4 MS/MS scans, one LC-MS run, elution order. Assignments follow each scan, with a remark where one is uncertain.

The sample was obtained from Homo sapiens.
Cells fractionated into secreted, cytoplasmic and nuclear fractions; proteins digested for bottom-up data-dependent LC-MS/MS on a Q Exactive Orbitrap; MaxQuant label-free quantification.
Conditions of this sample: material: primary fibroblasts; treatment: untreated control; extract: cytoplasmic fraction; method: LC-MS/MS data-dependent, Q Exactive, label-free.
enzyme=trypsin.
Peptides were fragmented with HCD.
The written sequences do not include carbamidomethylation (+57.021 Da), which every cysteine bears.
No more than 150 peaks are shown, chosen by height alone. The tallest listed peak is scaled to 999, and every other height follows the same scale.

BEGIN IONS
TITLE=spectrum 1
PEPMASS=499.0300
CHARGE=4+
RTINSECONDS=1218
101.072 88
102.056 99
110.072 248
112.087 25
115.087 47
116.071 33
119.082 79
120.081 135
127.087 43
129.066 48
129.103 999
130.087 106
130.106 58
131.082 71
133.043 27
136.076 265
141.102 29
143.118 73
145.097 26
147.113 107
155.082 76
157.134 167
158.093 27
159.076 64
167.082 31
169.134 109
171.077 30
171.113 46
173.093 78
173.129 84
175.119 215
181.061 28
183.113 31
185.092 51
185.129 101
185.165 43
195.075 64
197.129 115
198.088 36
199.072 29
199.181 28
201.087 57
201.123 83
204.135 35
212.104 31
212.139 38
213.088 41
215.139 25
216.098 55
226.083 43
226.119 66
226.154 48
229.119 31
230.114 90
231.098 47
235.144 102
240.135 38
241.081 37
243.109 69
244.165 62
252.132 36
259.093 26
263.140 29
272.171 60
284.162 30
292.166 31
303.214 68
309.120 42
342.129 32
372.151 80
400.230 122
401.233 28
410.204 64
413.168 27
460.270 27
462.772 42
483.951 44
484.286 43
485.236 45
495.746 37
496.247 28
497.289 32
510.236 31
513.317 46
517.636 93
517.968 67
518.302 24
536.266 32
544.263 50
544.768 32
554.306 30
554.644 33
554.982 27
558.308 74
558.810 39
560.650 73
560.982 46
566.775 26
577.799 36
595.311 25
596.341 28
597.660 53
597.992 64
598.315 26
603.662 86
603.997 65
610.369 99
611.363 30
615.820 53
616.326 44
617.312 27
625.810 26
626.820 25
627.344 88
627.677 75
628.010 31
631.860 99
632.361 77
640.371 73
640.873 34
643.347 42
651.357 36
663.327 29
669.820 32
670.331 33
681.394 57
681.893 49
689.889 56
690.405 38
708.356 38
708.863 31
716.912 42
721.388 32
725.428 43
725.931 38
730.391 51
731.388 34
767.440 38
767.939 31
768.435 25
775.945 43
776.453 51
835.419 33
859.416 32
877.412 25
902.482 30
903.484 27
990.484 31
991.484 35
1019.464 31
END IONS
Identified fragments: y1+ +R = 175.119; y2+ +P = 272.171; y9++ = 462.772; y12++ +AQR = 640.371; y13+++ +V = 460.270; y14++ +A = 725.428; y14+++ = 483.951; y15++ +T = 775.945; y15+++ = 517.636; y16+++ +E = 560.650; y17+++ +E = 603.662; y18+++ +A = 627.344; b2+ +IA = 185.129; b5+ +EET = 544.263; y1-NH3+ = 158.093; y11-NH3++ = 596.341; y12-NH3++ = 631.860; y13-NH3++ = 681.394; y14-NH3++ = 716.912; y15-NH3++ = 767.440; a2+ = 157.134; Q immonium = 101.072; E immonium = 102.056; R-NH3 immonium = 112.087; y14+++ iso1 = 484.286; y15+++ iso1 = 517.968; y15+++ iso2 = 518.302; y16+++ iso1 = 560.982; y17+++ iso1 = 603.997; y18+++ iso1 = 627.677; y18+++ iso2 = 628.010; y12-NH3++ iso1 = 632.361; y12++ iso1 = 640.873; y13-NH3++ iso1 = 681.893; y14++ iso1 = 725.931; y15-NH3++ iso1 = 767.939; y15-NH3++ iso2 = 768.435; y15++ iso1 = 776.453
Interpretation: IAEETAVAQRPGGATRIPR - high

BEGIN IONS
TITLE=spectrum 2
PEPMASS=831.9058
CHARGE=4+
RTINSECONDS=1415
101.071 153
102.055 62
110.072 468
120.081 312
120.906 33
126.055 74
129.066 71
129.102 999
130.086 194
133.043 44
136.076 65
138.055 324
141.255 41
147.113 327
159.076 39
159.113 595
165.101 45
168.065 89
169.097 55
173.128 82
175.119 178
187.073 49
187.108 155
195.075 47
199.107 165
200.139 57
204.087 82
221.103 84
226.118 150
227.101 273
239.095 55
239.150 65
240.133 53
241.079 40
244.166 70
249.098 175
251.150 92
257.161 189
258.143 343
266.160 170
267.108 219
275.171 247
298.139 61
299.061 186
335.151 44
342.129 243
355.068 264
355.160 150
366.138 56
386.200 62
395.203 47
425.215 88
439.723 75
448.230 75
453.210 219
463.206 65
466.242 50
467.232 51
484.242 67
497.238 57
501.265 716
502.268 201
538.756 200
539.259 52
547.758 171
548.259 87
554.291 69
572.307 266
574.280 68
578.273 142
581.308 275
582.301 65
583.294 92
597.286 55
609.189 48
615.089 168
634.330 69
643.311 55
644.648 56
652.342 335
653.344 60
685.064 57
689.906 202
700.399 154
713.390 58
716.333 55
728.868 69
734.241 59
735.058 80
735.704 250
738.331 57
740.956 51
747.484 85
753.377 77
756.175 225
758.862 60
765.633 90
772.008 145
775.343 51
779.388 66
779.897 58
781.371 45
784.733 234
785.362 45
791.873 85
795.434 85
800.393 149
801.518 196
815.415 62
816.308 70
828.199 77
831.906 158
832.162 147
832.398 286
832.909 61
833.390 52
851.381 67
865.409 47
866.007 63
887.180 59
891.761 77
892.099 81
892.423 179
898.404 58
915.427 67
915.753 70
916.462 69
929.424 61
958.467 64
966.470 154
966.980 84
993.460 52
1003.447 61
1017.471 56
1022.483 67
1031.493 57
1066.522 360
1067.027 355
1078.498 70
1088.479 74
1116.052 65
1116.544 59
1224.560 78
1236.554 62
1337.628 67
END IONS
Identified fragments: y1+ +K = 147.113; y2+ +Q = 275.171; y4+ +PE = 501.265; y5+ +A = 572.307; y6+ +K = 700.399; y7+ +D = 815.415; y8+ +T = 916.462; y13++ = 779.388; y16++ +MKD = 966.470; y16+++ = 644.648; y18++ +AE = 1066.522; y19++ +V = 1116.052; y23+++ = 891.761; y24+++ +A = 915.427; b2+ +SV = 187.108; b4+ +EH = 453.210; b5+ +K = 581.308; b6+ +A = 652.342; b8++ +PE = 439.723; b9+ +D = 993.460; b9++ = 497.238; b10++ +T = 547.758; b11++ +V = 597.286; b27+++ = 1017.471; y1-H2O+ = 129.102; y1-NH3+ = 130.086; y2-H2O+ = 257.161; y2-NH3+ = 258.143; y3-H2O+ = 386.200; y4-NH3+ = 484.242; y5-H2O+ = 554.291; y17-NH3++ = 1022.483; b2-H2O+ = 169.097; b3-H2O+ = 298.139; b6-H2O+ = 634.330; b10-H2O++ = 538.756; a2+ = 159.113; a4+ = 425.215; parent++++ = 831.906; int(PED) = 342.129; int(PEQ) = 355.160; int(EHK) = 395.203; int(EHKA) = 466.242; Q immonium = 101.071; E immonium = 102.055; H immonium = 110.072; y4+ iso1 = 502.268; b10-H2O++ iso1 = 539.259; b10++ iso1 = 548.259; b6+ iso1 = 653.344; parent++++ iso1 = 832.162; y23+++ iso1 = 892.099; y18++ iso1 = 1067.027
Interpretation: SVEHKAPEDTVAEMKDRDLEQTDKAPEQK - high

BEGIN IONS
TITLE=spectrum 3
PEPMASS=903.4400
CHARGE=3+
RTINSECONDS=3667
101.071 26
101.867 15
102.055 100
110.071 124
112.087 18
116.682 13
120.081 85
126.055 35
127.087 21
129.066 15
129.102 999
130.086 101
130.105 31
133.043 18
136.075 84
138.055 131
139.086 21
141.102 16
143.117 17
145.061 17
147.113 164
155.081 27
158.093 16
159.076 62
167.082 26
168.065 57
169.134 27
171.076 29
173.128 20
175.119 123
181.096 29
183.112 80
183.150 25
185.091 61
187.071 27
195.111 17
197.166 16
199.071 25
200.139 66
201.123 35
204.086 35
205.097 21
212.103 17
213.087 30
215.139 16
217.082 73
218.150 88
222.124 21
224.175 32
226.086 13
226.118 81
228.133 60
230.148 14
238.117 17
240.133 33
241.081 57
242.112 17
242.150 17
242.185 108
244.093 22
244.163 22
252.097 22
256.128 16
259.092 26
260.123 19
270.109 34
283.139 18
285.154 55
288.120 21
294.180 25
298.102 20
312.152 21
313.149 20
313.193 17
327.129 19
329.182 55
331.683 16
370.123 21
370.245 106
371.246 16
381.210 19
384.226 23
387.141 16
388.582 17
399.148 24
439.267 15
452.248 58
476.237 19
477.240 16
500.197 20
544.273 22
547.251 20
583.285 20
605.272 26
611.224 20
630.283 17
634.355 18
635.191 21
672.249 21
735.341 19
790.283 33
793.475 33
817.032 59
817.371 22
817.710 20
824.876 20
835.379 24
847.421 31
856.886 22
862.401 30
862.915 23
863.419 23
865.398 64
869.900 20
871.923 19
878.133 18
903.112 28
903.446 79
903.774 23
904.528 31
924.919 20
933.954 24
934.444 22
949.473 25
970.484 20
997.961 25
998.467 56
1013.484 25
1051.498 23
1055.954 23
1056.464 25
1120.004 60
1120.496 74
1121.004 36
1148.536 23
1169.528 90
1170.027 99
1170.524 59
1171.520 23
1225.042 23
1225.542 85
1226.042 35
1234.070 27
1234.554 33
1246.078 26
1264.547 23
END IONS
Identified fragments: y1+ +K = 147.113; y2+ +A = 218.150; y4+ +EE = 476.237; y5+ +E = 605.272; y16++ = 997.961; y18++ +ED = 1120.004; y19++ +V = 1169.528; b2+ +LK = 242.185; b3+ +Q = 370.245; y1-H2O+ = 129.102; y1-NH3+ = 130.086; y2-H2O+ = 200.139; y2-NH3+ = 201.123; y3-H2O+ = 329.182; y20-NH3++ = 1225.042; b2-H2O+ = 224.175; Q immonium = 101.071; E immonium = 102.055; R-NH3 immonium = 112.087; F immonium = 120.081; y1-H2O+ iso1 = 130.105; b3+ iso1 = 371.246; y16++ iso1 = 998.467; y18++ iso1 = 1120.496; y18++ iso2 = 1121.004; y19++ iso1 = 1170.027; y19++ iso2 = 1170.524; y20-NH3++ iso1 = 1225.542; y20-NH3++ iso2 = 1226.042
Interpretation: LKQVEDEKNSFREQLEEEEEAK as its M+1 isotope - medium

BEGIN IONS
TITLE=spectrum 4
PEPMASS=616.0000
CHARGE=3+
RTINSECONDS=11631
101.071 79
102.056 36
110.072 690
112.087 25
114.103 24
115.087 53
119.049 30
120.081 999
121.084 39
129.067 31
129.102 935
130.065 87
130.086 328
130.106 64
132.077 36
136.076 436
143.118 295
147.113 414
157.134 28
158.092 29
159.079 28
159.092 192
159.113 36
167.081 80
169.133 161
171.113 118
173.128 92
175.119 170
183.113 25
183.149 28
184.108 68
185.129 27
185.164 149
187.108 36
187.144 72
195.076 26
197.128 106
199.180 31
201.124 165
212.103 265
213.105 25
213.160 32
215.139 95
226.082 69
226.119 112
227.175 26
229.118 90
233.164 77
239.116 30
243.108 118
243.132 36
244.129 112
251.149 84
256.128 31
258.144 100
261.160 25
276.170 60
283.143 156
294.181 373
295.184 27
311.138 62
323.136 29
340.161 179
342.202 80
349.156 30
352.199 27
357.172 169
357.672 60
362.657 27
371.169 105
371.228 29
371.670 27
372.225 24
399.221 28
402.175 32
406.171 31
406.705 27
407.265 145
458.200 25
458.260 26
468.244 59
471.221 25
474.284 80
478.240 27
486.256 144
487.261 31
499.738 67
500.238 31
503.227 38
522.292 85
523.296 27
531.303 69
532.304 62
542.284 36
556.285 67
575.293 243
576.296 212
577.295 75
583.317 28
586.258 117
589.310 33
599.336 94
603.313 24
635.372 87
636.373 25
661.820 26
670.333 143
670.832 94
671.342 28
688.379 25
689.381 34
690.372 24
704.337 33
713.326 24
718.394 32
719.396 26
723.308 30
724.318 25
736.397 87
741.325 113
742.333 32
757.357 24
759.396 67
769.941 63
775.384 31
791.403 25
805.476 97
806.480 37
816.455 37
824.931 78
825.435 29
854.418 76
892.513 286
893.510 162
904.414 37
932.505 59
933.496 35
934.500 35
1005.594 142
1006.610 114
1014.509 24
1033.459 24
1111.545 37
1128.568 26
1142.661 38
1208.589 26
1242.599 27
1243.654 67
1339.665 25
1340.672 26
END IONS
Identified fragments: y1+ +K = 147.113; y2+ +F = 294.181; y3+ +I = 407.265; y4+ +D = 522.292; y5+ +L = 635.372; y7+ +GL = 805.476; y8+ +S = 892.513; y9+ +L = 1005.594; y10+ +H = 1142.661; y14++ = 824.931; b2+ +VP = 197.128; y1-H2O+ = 129.102; y1-NH3+ = 130.086; y2-H2O+ = 276.170; y13-NH3++ = 759.396; b8-H2O++ = 468.244; a2+ = 169.133; int(LSG) = 258.144; int(PNQ) = 340.161; int(LLD) = 342.202; int(THL) = 352.199; int(LSGL) = 371.228; int(GLLD) = 399.221; int(YTH) = 402.175; int(NQY) = 406.171; int(PNQY) = 503.227; int(PNQYTH) = 741.325; Q immonium = 101.071; H immonium = 110.072; F immonium = 120.081; Y immonium = 136.076; F immonium iso1 = 121.084; y1-H2O+ iso1 = 130.106; y2+ iso1 = 295.184; y4+ iso1 = 523.296; y5+ iso1 = 636.373; int(PNQYTH) iso1 = 742.333; y7+ iso1 = 806.480; y14++ iso1 = 825.435; y8+ iso1 = 893.510
Interpretation: VPNQYTHLSGLLDIFK as its M+1 isotope - fairly high